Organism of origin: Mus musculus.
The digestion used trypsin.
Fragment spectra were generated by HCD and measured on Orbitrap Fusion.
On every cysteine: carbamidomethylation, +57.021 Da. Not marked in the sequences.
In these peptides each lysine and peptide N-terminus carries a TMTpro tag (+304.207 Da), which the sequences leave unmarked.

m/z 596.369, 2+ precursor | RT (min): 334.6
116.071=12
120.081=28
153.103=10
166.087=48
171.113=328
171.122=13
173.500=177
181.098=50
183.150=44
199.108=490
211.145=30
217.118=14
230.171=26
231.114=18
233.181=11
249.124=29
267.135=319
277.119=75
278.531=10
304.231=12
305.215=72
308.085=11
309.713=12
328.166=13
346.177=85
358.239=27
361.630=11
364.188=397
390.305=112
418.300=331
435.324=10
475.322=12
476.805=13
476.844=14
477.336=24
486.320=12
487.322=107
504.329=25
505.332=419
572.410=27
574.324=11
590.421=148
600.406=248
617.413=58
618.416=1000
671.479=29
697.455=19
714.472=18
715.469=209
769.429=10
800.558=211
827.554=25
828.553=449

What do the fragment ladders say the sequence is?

Precursor neutral mass is 1190.723 Da (m/z 596.369, charge state 2+).

y series (read from the C-terminus; start 19.018, water plus a proton):
y1 166.087: +147.069 = F
y2 267.135: +101.048 = T
y3 364.188: +97.053 = P
y5 574.324: +210.136 = maybe L/I + P; order not shown
Beyond the last y ion, up to the whole peptide (MH+): 617.41 = a stretch that the mass alone does not identify

b ladder, starting at 1.007 for a proton, read from the N-terminus:
b1 418.300: +417.293 = L/I with the terminal +304.21
b2 505.332: +87.032 = S
b3 618.416: +113.084 = L/I
b4 715.469: +97.053 = P
b5 828.553: +113.084 = L/I
End of the b ladder to MH+ - H2O: 345.17 = a stretch that the mass alone does not identify

So the match is ISLPLPTF, and its mass works out to 1190.724 Da. These steps cannot tell L from I.

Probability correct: 0.99
Fragment annotation: 618.416 is b3 | 199.108 is int(PT) | 828.553 is b5 | 505.332 is b2 | 364.188 is y3 | 418.300 is b1 | 171.113 is int(PT-CO) | 267.135 is y2 | 600.406 is b3-H2O | 800.558 is a5 | 715.469 is b4 | 590.421 is a3 | 390.305 is a1 | 487.322 is b2-H2O | 346.177 is y3-H2O | 305.215 is cleaved tag | 181.098 is int(PT-H2O) | 166.087 is y1 | 183.150 is int(LP-CO) | 211.145 is int(LP) | 249.124 is y2-H2O | 120.081 is imm F | 477.336 is a2 | 697.455 is b4-H2O | 574.324 is y5